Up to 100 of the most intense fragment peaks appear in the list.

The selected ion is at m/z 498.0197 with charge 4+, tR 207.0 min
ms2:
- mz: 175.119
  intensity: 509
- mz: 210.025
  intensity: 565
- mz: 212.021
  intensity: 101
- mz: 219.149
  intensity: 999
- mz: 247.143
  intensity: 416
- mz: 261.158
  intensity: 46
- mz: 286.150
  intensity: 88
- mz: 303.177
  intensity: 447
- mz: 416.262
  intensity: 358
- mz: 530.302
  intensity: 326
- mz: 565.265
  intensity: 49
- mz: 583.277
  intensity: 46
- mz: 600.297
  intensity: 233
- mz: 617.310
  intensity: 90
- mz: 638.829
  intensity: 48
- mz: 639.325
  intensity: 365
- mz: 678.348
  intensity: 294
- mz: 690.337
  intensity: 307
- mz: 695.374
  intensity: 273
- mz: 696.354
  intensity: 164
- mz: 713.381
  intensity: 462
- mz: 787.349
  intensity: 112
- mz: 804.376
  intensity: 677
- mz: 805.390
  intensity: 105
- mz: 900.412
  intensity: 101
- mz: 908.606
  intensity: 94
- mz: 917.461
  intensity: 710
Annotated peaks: 175.119 y1 +R, 303.177 y2 +Q, 416.262 y3 +L, 530.302 y4 +N, 690.337 y5 +C[+57.0215], 804.376 y6 +N, 917.461 y7 +I, 600.297 b5, 713.381 b6 +L, 286.150 y2-NH3, 787.349 y6-NH3, 696.354 b6-NH3, 219.149 int. FV-CO, 247.143 int. FV, 261.158 int. IF
Putative peptide: EKLDNLIFVINC[+57.0215]NLQR
Probability: 99%
Mods: carbamidomethylation on C12; Elemental formula: C87H145N25O26S; Theoretical neutral mass: 1988.0513 Da; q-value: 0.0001; Protein: Pyruvate dehydrogenase E1 component (aceE, Q88QZ5); Taxon: Pseudomonas putida; Order taken from the database: E1-N5, I7-V9

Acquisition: Organism(s): Pseudomonas putida KT2440. Recorded for this sample: strain: PaW85 (KT2440 isogenic); material: whole cells; genotype: rluA deletion; medium: M9 glucose + casamino acids; time: mid-log phase. Proteolysis was carried out with trypsin. Instrument used: LTQ Orbitrap XL.